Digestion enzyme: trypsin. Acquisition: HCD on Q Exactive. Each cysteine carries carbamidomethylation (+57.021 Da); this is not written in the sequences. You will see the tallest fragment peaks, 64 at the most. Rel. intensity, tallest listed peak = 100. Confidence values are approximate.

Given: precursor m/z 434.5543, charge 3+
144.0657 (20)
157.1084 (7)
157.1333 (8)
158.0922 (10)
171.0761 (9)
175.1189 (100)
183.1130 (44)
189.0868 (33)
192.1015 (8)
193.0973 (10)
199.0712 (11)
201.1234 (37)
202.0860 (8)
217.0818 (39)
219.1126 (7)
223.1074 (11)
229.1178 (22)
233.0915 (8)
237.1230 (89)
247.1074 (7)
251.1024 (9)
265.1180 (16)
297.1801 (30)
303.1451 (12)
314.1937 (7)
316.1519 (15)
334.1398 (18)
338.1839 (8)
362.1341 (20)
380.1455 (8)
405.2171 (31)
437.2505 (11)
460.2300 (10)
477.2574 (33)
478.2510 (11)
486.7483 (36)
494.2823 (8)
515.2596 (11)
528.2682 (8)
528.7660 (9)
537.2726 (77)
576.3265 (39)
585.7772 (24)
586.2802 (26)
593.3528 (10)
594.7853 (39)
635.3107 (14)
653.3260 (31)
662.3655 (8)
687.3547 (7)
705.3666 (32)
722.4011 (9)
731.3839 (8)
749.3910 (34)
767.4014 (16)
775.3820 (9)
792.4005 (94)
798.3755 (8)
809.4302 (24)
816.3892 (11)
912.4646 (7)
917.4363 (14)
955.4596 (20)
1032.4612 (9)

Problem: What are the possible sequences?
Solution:
1. LDTYSEVYRR (0.99)

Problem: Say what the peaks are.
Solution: y_1 at 175.1189; y_6-NH3 at 792.4005; int(TY-CO) at 237.1230; y_8^2 at 537.2726; y_9^2 at 594.7853; int(DT) at 217.0818; y_4-NH3 at 576.3265; a_2 at 201.1234; y_7^2 at 486.7483; y_3-NH3 at 477.2574; int(DT-CO) at 189.0868; y_5-NH3 at 705.3666; y_6^2 at 405.2171; y_4^2 at 297.1801; y_9-H2O^2+i at 586.2802; y_6 at 809.4302; y_9-H2O^2 at 585.7772; b_2 at 229.1178; y_7-NH3 at 955.4596; int(DTY-H2O) at 362.1341; int(TY) at 265.1180; int(SEV) at 316.1519; int(YS-CO) at 223.1074; int(DT-H2O) at 199.0712; y_1-NH3 at 158.0922; y_4 at 593.3528; y_5 at 722.4011; y_8-H2O^2+i at 528.7660; int(YS) at 251.1024; int(DTY) at 380.1455; y_8-H2O^2 at 528.2682; y_3 at 494.2823; int(YS-H2O) at 233.0915; y_1-H2O at 157.1084; y_2-NH3 at 314.1937; int(TY-H2O) at 247.1074

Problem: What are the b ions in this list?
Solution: b2.

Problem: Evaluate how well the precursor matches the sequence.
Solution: The theoretical m/z is 434.5543, which gives an error of -0.1 ppm.

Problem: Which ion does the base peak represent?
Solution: The annotation at m/z 175.1189 is y_1, which stands for the last residue (R), charge 1+.

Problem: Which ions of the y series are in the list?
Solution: y1, y3, y4, y5, y6, y7, y8 and y9.